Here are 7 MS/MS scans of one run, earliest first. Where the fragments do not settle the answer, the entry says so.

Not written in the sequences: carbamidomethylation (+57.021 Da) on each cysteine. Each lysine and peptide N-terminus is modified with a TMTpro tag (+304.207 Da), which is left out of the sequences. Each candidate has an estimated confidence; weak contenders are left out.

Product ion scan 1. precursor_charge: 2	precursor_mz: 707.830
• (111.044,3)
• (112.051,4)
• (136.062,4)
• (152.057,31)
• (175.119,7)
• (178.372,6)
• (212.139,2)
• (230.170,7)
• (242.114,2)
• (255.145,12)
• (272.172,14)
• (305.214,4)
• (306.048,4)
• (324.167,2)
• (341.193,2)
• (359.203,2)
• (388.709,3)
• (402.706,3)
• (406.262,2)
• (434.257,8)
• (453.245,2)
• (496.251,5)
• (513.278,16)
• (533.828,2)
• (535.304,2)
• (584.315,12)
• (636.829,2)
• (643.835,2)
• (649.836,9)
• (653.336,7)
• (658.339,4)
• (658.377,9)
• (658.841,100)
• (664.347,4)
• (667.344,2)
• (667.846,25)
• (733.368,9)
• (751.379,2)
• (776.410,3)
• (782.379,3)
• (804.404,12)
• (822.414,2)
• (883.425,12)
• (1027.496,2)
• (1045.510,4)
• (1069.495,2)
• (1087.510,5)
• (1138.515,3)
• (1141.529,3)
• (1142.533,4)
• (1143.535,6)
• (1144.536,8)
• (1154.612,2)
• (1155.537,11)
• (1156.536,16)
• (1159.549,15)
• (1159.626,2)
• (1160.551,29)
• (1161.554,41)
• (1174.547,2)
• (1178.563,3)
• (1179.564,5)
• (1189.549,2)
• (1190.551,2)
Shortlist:
1. ETES[+79.9663]APGSPR - 99%
Modified residues: phosphorylation on S4 | Calculated mass: 1413.6462 Da | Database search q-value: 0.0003 | Residues the ladder does not order: P6-G7
Fragment assignments: y1 = 175.12 | PGS internal = 242.11 | y2-NH3 = 255.15 | y2 = 272.17 | intact tag = 305.21 | y3-H2O = 341.19 | y3 = 359.20 | a1 = 406.26 | b1 = 434.26 | y5-NH3 = 496.25 | y5 = 513.28 | b2 = 535.30 | y6 = 584.32 | y7-H3PO4 = 653.34 | precursor-H3PO4^2+ = 658.84 | b3 = 664.35 | b4-H3PO4 = 733.37 | y8-H3PO4 = 782.38 | b5-H3PO4 = 804.40 | y9-H3PO4 = 883.43 | b8-H3PO4 = 1045.51

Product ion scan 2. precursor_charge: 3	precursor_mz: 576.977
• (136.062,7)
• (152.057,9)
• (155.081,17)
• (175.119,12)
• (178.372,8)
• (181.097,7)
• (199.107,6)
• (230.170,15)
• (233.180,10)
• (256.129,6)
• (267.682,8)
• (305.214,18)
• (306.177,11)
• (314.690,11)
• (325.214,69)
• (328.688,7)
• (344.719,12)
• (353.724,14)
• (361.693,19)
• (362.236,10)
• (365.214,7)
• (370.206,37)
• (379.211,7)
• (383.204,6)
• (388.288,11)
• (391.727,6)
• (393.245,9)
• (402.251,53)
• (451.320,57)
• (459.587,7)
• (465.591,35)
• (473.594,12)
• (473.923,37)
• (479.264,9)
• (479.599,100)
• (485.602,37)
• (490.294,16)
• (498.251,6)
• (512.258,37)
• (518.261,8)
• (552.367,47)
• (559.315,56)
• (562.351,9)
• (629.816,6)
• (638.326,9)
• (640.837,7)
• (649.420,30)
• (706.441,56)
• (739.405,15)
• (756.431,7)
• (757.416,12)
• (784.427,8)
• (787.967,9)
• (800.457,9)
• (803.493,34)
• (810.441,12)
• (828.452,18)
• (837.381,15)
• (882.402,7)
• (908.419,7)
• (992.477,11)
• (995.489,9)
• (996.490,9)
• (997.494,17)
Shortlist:
1. GQS[+79.9663]PTAPGPTK - 99%
Modified residues: phosphorylation on S3 | Calculated mass: 1727.9104 Da | Residues the ladder does not order: S3-A6
Fragment assignments: PG internal = 155.08 | PT-H2O internal = 181.10 | PT internal = 199.11 | GPT internal = 256.13 | y2-H2O^2+ = 267.68 | intact tag = 305.21 | y3^2+ = 325.21 | y4-H2O^2+ = 344.72 | y4^2+ = 353.72 | b1 = 362.24 | y5-H2O^2+ = 393.25 | y5^2+ = 402.25 | y1 = 451.32 | b2 = 490.29 | y2 = 552.37 | b3-H3PO4 = 559.32 | y3 = 649.42 | y4 = 706.44 | b5-H3PO4 = 757.42 | y5 = 803.49 | b6-H3PO4 = 828.45 | b5-H2O = 837.38 | b6-H2O = 908.42

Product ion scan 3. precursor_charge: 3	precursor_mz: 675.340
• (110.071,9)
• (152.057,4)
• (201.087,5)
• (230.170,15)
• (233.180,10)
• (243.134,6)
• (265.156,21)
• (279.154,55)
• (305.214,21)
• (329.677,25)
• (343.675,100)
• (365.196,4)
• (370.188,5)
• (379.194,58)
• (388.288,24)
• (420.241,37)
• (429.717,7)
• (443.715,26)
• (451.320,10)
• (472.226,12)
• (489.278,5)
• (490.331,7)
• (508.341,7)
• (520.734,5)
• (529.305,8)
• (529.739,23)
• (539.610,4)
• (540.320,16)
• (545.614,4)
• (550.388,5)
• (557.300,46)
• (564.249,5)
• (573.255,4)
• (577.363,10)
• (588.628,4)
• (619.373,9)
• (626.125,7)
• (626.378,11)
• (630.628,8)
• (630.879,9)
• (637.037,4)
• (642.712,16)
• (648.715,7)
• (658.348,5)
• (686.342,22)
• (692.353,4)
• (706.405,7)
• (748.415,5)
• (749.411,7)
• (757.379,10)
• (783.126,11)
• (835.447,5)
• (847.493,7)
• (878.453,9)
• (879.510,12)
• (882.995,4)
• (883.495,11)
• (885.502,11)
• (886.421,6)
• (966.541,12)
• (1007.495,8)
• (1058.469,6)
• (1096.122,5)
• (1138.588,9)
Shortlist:
1. DHEAEGDSGKEEL - 99%
Modified residues: only the fixed ones | Calculated mass: 2022.9991 Da | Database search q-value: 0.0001 | Residues the ladder does not order: G9-L13
Fragment assignments: imm(H) = 110.07 | EA internal = 201.09 | y2-H2O = 243.13 | b2^2+ = 279.15 | intact tag = 305.21 | b3^2+ = 343.68 | b4-H2O^2+ = 370.19 | b4^2+ = 379.19 | b1 = 420.24 | b5^2+ = 443.72 | b6^2+ = 472.23 | GK internal = 490.33 | b7-H2O^2+ = 520.73 | a2 = 529.31 | b7^2+ = 529.74 | b2 = 557.30 | b8-H2O^2+ = 564.25 | b8^2+ = 573.26 | SGK internal = 577.36 | GKE internal = 619.37 | a3 = 658.35 | b3 = 686.34 | SGKE internal = 706.41 | GKEE internal = 748.42 | b4 = 757.38 | y5 = 879.51 | b5 = 886.42 | y6 = 966.54 | b7 = 1058.47 | y8 = 1138.59

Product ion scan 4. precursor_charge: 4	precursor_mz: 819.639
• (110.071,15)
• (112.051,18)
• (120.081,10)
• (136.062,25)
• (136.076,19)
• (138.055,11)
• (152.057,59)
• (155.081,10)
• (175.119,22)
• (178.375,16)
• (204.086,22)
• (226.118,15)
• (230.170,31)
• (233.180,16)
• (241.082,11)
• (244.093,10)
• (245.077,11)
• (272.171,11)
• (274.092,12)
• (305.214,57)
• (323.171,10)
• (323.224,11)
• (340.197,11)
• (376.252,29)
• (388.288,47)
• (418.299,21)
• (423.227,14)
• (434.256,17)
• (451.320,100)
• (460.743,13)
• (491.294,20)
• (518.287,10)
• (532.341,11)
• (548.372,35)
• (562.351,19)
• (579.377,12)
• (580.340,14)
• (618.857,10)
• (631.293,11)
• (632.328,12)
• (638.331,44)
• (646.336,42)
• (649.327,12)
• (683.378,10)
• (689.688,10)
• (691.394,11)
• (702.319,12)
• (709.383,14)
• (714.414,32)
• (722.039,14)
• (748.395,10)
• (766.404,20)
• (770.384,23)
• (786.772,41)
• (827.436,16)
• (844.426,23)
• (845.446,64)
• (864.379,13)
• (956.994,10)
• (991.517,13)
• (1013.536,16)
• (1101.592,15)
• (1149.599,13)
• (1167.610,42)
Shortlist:
1. WPS[+79.9663]EASGKHS[+79.9663]ASDPGPAPVVNSSSR - 30%
2. WPS[+79.9663]EASGKHSAS[+79.9663]DPGPAPVVNSSSR - 25%
3. WPS[+79.9663]EAS[+79.9663]GKHSASDPGPAPVVNSSSR - 10%
4. WPSEAS[+79.9663]GKHS[+79.9663]ASDPGPAPVVNSSSR - 10%
5. another sequence or form - 25%
Too few site-determining ions to place the modification firmly.
Fragment assignments under the best match: imm(H) = 110.07 | y1 = 175.12 | GPA internal = 226.12 | intact tag = 305.21 | PGPA internal = 323.17 | y8^2+ = 423.23 | b1 = 491.29 | y6 = 649.33 | y7 = 748.40 | y8-H2O = 827.44 | y8 = 845.45 | y17-NH3^2+ = 864.38 | y10 = 1013.54 | y12-H2O = 1149.60 | y12 = 1167.61

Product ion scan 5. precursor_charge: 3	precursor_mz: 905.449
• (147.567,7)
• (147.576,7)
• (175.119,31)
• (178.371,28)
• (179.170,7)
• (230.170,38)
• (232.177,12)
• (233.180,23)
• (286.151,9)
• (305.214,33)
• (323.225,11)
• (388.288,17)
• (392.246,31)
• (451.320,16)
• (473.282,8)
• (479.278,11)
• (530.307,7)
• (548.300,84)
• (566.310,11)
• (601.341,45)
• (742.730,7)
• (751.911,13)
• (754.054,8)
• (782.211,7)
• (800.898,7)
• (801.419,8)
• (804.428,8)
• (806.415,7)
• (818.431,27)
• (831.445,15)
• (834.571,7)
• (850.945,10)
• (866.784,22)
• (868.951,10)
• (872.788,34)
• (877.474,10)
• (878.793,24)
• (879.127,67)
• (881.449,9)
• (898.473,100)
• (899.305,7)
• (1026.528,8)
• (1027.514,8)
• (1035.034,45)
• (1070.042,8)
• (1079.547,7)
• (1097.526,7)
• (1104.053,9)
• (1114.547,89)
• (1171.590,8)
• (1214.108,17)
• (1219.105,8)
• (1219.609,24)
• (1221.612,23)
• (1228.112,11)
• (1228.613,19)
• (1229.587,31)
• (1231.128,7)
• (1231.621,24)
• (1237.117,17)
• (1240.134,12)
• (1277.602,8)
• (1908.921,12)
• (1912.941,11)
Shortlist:
1. SSS[+79.9663]PYFKDSEPAEAGGIQR - 98%
Modified residues: phosphorylation on S3 | Calculated mass: 2713.3246 Da | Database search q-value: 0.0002 | Residues the ladder does not order: P4-F6, K7-D8, A12-E13, G16-Q18
Fragment assignments: y1 = 175.12 | y2-NH3 = 286.15 | intact tag = 305.21 | b1 = 392.25 | y4 = 473.28 | b2 = 479.28 | y5 = 530.31 | b3-H3PO4 = 548.30 | y6 = 601.34 | b8-H3PO4^2+ = 751.91 | b8^2+ = 800.90 | y8 = 801.42 | y13^2+ = 831.45 | precursor-H3PO4^3+ = 872.79 | y9-NH3 = 881.45 | y9 = 898.47 | y16-NH3^2+ = 1026.53 | y10 = 1027.51 | y16^2+ = 1035.03 | y11-NH3 = 1097.53 | y11 = 1114.55

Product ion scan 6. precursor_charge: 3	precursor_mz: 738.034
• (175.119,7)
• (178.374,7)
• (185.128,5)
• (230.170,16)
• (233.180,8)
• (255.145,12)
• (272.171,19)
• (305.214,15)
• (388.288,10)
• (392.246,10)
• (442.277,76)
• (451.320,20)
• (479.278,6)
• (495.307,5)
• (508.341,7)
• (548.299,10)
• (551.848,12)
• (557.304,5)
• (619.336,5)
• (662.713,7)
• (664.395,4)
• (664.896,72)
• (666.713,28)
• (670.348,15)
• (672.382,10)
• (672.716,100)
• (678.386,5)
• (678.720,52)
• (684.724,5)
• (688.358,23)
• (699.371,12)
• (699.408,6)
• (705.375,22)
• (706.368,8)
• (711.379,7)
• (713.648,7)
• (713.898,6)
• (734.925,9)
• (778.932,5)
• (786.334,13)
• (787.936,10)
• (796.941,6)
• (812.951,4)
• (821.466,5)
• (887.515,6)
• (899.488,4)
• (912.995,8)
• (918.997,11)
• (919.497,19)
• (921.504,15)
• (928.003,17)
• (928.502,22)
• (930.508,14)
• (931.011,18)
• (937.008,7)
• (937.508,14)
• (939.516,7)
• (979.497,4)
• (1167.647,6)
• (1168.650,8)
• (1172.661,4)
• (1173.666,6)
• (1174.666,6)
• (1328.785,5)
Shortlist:
1. SSS[+79.9663]AS[+79.9663]PELKDGLPR - 95%
Modified residues: phosphorylation on S3 and phosphorylation on S5 | Calculated mass: 2211.0835 Da | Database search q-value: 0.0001 | Residues the ladder does not order: S3-S5, P6-E7, G11-L12
Fragment assignments: y1 = 175.12 | y2-NH3 = 255.15 | y2 = 272.17 | intact tag = 305.21 | b1 = 392.25 | y4 = 442.28 | b2 = 479.28 | y6^2+ = 495.31 | b3-H3PO4 = 548.30 | y7^2+ = 551.85 | y5 = 557.30 | b4-H3PO4 = 619.34 | y9^2+ = 664.90 | y10-H3PO4^2+ = 699.41 | precursor-H3PO4^3+ = 705.38 | y11-H3PO4^2+ = 734.93 | b5-H3PO4 = 786.33 | PELKD internal = 887.52 | y9 = 1328.79

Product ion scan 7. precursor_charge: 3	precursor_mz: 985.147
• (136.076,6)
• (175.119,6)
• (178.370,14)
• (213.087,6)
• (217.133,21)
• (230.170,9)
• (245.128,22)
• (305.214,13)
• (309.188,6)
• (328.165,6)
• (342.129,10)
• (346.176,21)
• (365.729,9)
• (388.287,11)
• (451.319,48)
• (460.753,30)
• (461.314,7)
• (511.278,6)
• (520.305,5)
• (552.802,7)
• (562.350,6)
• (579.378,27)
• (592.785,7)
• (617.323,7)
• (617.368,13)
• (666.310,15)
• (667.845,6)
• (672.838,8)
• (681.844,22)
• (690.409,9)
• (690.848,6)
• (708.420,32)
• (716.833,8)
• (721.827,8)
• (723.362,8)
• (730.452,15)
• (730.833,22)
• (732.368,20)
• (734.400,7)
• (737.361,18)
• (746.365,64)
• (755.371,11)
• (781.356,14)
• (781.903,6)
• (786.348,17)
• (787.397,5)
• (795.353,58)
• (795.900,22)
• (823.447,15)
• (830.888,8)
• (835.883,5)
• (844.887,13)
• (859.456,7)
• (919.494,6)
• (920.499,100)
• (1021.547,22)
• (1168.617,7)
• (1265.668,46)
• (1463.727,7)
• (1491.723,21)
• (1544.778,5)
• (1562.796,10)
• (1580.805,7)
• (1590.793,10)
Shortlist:
1. RSS[+79.9663]ISGTEEEEVPFTPDEQK - 55%
2. RS[+79.9663]SISGTEEEEVPFTPDEQK - 45%
Too few site-determining ions to place the modification firmly.
Fragment assignments under the best match: PD internal = 213.09 | PF-CO internal = 217.13 | PF internal = 245.13 | intact tag = 305.21 | b3-H3PO4^2+ = 309.19 | PFT-H2O internal = 328.17 | PDE internal = 342.13 | PFT internal = 346.18 | b4-H3PO4^2+ = 365.73 | y1 = 451.32 | y5^2+ = 460.75 | b1 = 461.31 | y6^2+ = 511.28 | b8-H3PO4^2+ = 552.80 | y2-NH3 = 562.35 | y2 = 579.38 | b8-H2O^2+ = 592.79 | b9-H3PO4^2+ = 617.32 | b3-H3PO4 = 617.37 | b9^2+ = 666.31 | b10-H3PO4^2+ = 681.84 | y3-H2O = 690.41 | y3 = 708.42 | b10-H2O^2+ = 721.83 | b4-H3PO4 = 730.45 | b10^2+ = 730.83 | b11-H3PO4^2+ = 746.37 | b11-H2O^2+ = 786.35 | b11^2+ = 795.35 | b12-H3PO4^2+ = 795.90 | y4 = 823.45 | b12-H2O^2+ = 835.88 | b12^2+ = 844.89 | y5 = 920.50 | y6 = 1021.55 | y7 = 1168.62 | y8 = 1265.67 | b11-H3PO4 = 1491.72 | b12-H3PO4 = 1590.79

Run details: The material is from Mus musculus. Experimental condition: material: pancreas tissue; extract: phosphopeptide enrichment (Fe-NTA). Digestion was done with trypsin. How were the spectra acquired? On Orbitrap Fusion Lumos, using HCD.